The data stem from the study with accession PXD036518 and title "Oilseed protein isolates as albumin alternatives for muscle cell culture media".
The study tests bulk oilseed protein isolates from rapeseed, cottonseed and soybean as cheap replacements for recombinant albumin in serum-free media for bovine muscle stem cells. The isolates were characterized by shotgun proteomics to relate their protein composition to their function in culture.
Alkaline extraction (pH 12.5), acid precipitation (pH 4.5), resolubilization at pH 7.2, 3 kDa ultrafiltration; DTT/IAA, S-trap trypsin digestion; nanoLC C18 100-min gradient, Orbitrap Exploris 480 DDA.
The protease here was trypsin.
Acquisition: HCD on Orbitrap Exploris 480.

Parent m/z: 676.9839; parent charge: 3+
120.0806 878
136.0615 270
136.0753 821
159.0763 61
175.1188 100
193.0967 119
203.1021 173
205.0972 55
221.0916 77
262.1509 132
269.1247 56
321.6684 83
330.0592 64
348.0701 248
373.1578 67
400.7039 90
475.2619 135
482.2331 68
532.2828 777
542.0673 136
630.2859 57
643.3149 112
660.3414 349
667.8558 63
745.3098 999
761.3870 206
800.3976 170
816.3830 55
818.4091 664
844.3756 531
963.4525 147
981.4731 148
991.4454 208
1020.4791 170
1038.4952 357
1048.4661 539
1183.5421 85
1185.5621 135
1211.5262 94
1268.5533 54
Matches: {"GRASEEDVFGYGTQGGGVSR": "99%"}
Modifications: none
Formula: C84H129N27O32
Calculated mass: 2027.9297 Da
Precursor error: +0.1 ppm
Intensity explained: 89%
Cleavages seen: 12 of 19
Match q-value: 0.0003
Protein: Seed biotin-containing protein SBP65 (HID58_016451, A0ABQ8DMY3)
Residues: 603-622
Organism: Brassica napus
Peak identities:
120.08,imm. F
136.08,imm. Y
159.08,int AS
175.12,y1+
193.10,int GY-CO
205.10,int FG
221.09,int GY
262.15,y2+
321.67,y7-H2O++
373.16,b7++
400.70,y9-H2O++
475.26,y5+
482.23,y10-H2O++
532.28,y6+
630.29,b6+
643.31,y7-NH3+
660.34,y7+
745.31,b7+
761.39,y8+
800.40,y9-H2O+
816.38,a8+
818.41,y9+
844.38,b8+
963.45,a9+
981.47,y10+
991.45,b9+
1020.48,y11-H2O+
1038.50,y11+
1048.47,b10+
1183.54,a11+
1185.56,y12+
1211.53,b11+
1268.55,b12+